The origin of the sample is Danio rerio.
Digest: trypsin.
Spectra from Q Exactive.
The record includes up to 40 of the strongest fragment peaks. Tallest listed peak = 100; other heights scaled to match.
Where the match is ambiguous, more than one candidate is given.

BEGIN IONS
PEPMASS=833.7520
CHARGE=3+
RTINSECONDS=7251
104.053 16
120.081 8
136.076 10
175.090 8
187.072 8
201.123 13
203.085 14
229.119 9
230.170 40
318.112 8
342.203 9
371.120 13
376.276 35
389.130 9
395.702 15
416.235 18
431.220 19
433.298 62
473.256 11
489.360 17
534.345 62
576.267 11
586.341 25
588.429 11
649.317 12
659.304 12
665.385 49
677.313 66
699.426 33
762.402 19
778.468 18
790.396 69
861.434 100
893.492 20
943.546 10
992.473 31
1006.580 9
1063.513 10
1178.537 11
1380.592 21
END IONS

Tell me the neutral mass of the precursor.
2498.234 Da. Working: subtract the proton mass 1.00728 from the m/z, then multiply by 3.

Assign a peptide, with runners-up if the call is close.
(tmt)-ADC(cam)TIAMADSDLLDLMTGK(tmt)
Chance of being right: 0.99
Lower-ranked matches: nothing close

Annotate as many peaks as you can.
M immonium at 104.053, internal-AM-CO at 175.090, internal-AD at 187.072, internal-DL-CO at 201.123, internal-AM at 203.085, internal-DL at 229.119, cleaved tag at 230.170, internal-MAD at 318.112, internal-DLL at 342.203, y1 at 376.276, internal-ADSD at 389.130, b2 at 416.235, y2 at 433.298, y3 at 534.345, b3 at 576.267, a4 at 649.317, b4-H2O at 659.304, y4 at 665.385, b4 at 677.313, a5 at 762.402, y5 at 778.468, b5 at 790.396, b6 at 861.434, y6 at 893.492, b7 at 992.473, y7 at 1006.580, b8 at 1063.513, b9 at 1178.537, b11 at 1380.592

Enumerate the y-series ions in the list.
y1, y2, y3, y4, y5, y6 and y7.

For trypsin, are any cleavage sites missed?
There are none.

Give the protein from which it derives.
Sterol carrier protein 2b (scp2b, Q5XJS3), residues 88 to 106.